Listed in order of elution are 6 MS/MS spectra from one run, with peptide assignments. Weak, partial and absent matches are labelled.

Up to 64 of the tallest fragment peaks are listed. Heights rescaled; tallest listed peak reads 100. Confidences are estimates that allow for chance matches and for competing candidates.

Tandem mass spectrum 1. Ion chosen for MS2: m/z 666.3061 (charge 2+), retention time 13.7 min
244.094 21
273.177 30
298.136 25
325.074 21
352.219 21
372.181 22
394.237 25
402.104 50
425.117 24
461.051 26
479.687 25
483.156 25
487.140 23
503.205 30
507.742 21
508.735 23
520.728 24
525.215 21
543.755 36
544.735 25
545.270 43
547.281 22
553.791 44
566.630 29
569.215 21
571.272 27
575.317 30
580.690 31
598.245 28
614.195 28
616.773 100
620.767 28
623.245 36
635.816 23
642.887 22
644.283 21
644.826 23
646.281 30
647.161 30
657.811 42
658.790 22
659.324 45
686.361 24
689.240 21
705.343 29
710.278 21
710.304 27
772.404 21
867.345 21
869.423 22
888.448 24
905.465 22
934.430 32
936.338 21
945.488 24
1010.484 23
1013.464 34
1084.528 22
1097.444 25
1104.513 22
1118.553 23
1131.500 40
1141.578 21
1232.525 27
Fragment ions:
b_3-18 298.136
y_8^2 508.735
y_4 545.270
y_10^2 616.773
parent-17^2 657.811
y_5 659.324
y_6 772.404
y_7-18 869.423
y_9 1131.500
y_10 1232.525
Leading candidate: VTDEDLNNHFK, secure

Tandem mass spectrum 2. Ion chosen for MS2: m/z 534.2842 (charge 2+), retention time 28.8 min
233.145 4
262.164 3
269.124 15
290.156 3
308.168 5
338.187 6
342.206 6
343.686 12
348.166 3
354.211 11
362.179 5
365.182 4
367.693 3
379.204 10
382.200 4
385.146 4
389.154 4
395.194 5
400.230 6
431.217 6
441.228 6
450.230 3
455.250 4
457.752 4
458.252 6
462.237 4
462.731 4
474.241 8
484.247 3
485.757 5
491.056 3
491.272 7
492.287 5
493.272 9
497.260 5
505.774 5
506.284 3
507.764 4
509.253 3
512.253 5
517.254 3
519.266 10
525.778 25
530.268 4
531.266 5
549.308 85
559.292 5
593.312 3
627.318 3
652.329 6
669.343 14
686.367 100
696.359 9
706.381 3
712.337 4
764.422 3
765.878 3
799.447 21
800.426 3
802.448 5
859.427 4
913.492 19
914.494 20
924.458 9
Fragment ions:
b_3 269.124
int LHG 308.168
y_6^2 343.686
a_4 354.211
y_3-17 362.179
b_4-17 365.182
y_3 379.204
b_4 382.200
y_7^2 400.230
int PNLH 462.237
y_4 492.287
y_9-17^2 497.260
y_9^2 505.774
b_5 519.266
parent-17^2 525.778
y_5 549.308
y_6-17 669.343
y_6 686.367
y_7 799.447
y_8 913.492
y_8+i 914.494
Leading candidate: GPNLHGLFGR, secure

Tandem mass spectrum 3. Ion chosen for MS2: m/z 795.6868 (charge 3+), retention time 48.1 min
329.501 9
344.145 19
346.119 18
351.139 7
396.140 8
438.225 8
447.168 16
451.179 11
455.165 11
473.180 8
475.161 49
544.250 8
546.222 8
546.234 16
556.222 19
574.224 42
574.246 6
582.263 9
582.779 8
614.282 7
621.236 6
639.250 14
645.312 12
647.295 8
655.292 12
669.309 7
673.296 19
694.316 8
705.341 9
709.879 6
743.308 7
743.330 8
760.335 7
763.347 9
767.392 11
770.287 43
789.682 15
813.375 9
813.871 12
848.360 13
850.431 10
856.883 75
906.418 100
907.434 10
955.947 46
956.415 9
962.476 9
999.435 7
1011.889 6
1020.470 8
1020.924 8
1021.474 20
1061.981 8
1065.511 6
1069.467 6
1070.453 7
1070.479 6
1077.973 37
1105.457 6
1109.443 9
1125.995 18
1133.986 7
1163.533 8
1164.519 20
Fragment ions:
int DEV 344.145
b_3 346.119
a_4 447.168
int STDF 451.179
int EDEV 473.180
b_4 475.161
a_5 546.234
b_5-18 556.222
b_5 574.246
y_11^2 582.263
b_6-18 655.292
b_6 673.296
y_13^2 705.341
b_7 760.335
y_7 767.392
parent-18^3 789.682
y_15^2 813.375
y_15^2+i 813.871
y_16-17^2 848.360
y_16^2 856.883
y_17^2 906.418
y_18^2 955.947
y_19^2 1020.470
y_20-17^2 1069.467
y_20^2 1077.973
b_10-18 1105.457
y_21-17^2 1133.986
y_11 1163.533
Leading candidate: TEDEVVSTDFVGDSHSSIFDAK, probable

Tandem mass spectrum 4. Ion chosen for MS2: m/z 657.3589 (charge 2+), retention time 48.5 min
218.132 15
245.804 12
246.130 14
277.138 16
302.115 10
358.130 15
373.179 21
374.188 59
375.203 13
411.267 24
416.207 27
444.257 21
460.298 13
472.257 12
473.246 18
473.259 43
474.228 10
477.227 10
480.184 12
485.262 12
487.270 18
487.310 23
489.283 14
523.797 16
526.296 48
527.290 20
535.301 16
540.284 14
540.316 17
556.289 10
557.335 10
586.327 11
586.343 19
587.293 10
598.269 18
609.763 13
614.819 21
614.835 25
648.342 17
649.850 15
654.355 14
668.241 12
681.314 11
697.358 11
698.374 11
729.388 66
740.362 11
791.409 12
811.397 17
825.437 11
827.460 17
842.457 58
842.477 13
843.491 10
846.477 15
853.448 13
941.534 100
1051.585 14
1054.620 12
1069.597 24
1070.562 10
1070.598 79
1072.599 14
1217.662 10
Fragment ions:
int FQV 375.203
a_4 444.257
b_4 472.257
y_10-18^2 526.296
y_10^2 535.301
y_7 729.388
b_7-17 811.397
y_8-17 825.437
y_8 842.477
y_9 941.534
y_10-18 1051.585
y_10 1069.597
b_10 1070.562
Leading candidate: PFQVINEGGKPK, probable

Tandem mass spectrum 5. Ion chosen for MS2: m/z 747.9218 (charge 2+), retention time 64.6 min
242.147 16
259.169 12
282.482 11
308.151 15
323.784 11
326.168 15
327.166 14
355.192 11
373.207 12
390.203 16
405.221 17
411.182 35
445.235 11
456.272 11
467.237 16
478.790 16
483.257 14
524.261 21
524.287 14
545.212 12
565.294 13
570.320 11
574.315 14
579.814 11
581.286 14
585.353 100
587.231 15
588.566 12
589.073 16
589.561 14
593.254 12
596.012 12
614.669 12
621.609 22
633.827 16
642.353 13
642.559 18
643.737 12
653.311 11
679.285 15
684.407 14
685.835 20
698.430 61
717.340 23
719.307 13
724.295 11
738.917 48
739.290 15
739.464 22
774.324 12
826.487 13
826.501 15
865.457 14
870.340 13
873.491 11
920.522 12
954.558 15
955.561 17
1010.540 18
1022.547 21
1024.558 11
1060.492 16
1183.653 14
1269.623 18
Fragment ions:
b_2 242.147
int LPD 326.168
b_4-17 411.182
y_5 585.353
parent-18^2 738.917
y_7 826.501
y_8 954.558
y_8+i 955.561
Leading candidate: QLADLQQLPDILK, uncertain

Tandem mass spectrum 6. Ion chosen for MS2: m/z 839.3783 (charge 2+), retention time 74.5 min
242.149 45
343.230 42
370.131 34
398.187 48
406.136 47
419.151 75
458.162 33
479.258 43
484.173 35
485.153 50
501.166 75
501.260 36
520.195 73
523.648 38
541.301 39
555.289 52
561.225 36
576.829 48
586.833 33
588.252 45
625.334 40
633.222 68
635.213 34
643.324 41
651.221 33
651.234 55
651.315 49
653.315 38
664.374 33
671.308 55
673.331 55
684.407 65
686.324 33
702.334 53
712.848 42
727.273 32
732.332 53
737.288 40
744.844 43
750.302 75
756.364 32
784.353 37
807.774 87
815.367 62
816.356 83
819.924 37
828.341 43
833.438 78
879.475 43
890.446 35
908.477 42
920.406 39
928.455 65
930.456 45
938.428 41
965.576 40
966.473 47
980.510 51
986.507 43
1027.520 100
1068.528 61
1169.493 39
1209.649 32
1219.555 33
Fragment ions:
y_4 419.151
y_5 520.195
y_6-18 633.222
y_6 651.234
y_7 750.302
b_8 815.367
y_9 920.406
b_9 928.455
b_10 1027.520
Leading candidate: MLLDPMGGIVMTNDGN, probable

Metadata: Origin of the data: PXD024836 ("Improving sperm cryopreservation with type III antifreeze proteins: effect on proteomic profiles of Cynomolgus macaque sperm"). Recorded for this sample: organism: Macaca fascicularis; material: sperm. The digestion used trypsin. Instrument = timsTOF Pro.